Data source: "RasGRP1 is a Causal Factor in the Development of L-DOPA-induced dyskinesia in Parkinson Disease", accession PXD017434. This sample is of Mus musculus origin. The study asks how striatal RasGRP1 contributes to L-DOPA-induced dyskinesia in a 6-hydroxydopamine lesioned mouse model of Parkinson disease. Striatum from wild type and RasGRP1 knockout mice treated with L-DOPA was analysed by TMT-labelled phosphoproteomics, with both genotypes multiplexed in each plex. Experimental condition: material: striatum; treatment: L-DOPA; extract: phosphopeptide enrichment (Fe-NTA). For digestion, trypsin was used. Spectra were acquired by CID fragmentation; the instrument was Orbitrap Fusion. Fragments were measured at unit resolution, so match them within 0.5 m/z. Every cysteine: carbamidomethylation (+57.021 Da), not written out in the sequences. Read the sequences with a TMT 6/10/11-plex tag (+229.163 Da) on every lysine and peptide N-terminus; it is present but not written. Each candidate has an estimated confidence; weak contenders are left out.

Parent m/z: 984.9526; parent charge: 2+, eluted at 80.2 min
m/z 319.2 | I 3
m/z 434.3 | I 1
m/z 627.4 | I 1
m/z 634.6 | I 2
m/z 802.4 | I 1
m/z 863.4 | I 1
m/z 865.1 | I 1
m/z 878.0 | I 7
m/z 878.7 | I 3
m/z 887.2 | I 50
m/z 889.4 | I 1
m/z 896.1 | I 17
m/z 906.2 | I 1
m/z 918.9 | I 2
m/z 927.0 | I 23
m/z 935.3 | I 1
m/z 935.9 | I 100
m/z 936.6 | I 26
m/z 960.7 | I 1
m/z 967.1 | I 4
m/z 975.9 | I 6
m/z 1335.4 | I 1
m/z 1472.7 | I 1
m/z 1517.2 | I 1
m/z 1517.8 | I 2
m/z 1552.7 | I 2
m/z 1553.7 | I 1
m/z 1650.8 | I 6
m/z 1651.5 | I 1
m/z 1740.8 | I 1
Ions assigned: p-H3PO4^2 = 935.9; p-H2O^2 = 975.9; b13 = 1650.8; y3 = 319.2; b13-H3PO4 = 1552.7; y6 = 634.6; y4 = 434.3; b13-H3PO4 13C = 1553.7; b4-H3PO4 = 627.4
Best hit: S[Phospho]RTAS[Phospho]LTSAASIDGSR
Probability correct: 20%
Competing matches: S[Phospho]RTASLT[Phospho]SAASIDGSR 15%; SRT[Phospho]AS[Phospho]LTSAASIDGSR 15%; SRT[Phospho]ASLT[Phospho]SAASIDGSR 10%
Positional isomers that this scan does not fully resolve.
Precursor neutral mass: 1967.891 Da